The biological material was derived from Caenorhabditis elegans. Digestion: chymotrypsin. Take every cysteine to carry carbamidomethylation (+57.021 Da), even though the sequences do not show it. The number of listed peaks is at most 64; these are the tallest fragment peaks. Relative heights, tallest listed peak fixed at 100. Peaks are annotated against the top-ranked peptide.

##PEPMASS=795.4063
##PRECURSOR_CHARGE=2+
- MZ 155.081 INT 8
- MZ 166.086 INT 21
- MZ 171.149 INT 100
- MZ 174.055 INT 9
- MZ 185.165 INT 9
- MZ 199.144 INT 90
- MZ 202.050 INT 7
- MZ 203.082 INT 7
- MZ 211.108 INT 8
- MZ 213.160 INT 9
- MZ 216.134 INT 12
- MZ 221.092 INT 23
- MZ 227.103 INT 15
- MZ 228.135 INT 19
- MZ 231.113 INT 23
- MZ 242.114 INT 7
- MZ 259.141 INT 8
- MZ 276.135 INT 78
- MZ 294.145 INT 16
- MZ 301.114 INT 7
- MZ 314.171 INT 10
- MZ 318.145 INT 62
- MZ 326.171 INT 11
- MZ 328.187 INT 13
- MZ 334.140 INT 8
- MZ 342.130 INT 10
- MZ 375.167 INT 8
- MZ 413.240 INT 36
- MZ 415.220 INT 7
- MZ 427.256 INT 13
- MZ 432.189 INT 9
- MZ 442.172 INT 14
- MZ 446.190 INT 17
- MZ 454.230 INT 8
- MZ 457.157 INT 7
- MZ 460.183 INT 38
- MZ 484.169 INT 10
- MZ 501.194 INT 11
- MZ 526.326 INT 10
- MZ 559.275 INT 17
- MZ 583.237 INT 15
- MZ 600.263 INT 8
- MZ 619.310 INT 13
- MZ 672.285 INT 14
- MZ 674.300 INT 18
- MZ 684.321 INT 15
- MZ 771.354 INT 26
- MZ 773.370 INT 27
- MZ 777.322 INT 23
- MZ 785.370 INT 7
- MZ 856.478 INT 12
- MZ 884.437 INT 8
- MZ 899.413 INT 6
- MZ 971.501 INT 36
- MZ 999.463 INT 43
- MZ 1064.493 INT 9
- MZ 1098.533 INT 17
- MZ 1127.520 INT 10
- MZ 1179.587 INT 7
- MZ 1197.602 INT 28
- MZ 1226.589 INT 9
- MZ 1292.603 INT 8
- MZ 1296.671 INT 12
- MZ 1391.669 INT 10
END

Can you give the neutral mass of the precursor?
Neutral mass: 1588.798 Da; formula: (m/z − 1.00728) × 2.

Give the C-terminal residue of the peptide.
Phenylalanine, symbol F.

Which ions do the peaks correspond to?
y1 +F	166.086
y2 +Q	294.145
y5 +PEV	619.310
y9	1064.493
y11 +DI	1292.603
y12 +V	1391.669
b2 +VV	199.144
b4 +VD	413.240
b5 +I	526.326
b8 +SKD	856.478
b9 +D	971.501
b11 +PE	1197.602
b12 +V	1296.671
y2-H2O	276.135
b11-H2O	1179.587
a2	171.149
int VVD	314.171
int PEV	326.171
int VDI	328.187
int DPE	342.130
int VDIS	415.220
int VVDI	427.256
int SKDD	446.190
int PEVQ	454.230
int DDPE	457.157

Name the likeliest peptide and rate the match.
VVVDISKDDPEVQF (confidence 0.99)